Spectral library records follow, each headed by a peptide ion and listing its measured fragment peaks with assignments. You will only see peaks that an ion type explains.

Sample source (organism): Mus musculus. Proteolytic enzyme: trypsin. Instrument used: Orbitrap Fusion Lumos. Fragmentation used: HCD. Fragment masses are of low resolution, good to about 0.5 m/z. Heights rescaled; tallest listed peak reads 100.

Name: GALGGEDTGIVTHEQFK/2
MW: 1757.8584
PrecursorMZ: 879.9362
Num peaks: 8
129.09 100 b2
147.11 63 y1
242.24 34 b3
551.32 44 y4
688.41 28 y5
789.43 46 y6
816.18 58 y15++
1274.70 39 y11
Probability: 0.99